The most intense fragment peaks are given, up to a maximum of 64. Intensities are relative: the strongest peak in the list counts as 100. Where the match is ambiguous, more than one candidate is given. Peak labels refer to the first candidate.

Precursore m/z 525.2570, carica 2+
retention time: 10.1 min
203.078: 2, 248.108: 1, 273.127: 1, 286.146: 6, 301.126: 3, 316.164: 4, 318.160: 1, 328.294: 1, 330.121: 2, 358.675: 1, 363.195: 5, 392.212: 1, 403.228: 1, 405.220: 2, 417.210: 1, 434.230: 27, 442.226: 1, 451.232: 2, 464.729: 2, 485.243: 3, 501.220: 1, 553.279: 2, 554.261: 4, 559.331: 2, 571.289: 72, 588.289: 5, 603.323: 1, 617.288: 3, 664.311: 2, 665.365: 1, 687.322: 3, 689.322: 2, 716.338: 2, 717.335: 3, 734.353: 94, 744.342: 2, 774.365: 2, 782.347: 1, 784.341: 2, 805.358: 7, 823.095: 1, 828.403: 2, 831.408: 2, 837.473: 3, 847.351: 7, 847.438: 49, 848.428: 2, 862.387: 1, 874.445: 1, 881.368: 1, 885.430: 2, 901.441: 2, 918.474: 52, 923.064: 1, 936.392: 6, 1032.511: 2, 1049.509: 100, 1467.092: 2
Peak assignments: {"y5^2": 286.146, "YH internal": 301.126, "b3": 316.164, "y6-18^2": 358.675, "y3": 363.195, "y4-17": 417.210, "y4": 434.230, "y8-17^2": 451.232, "ALYH internal": 485.243, "y5-18": 553.279, "y5-17": 554.261, "y5": 571.289, "b6": 687.322, "y6-18": 716.338, "y6-17": 717.335, "y6": 734.353, "b7": 774.365, "y7": 847.438, "y8-17": 901.441, "y8": 918.474, "p": 1049.509}
Putative IDs:
#1 MALYHASTR [high]
Modified residues: none | Elemental formula: C45H72N14O13S | Calculated mass: 1048.5124 Da | Share of listed intensity explained: 85% | Backbone bonds with an ion: 7 of 8 | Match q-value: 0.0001 | Organism: Periconia digitata

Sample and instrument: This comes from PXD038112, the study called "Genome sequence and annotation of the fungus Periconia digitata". Biological source: Periconia digitata. Experimental condition: strain: Y3 (CNCM I-4278); material: mycelium. The proteins had been digested by trypsin. Recorded on timsTOF Pro.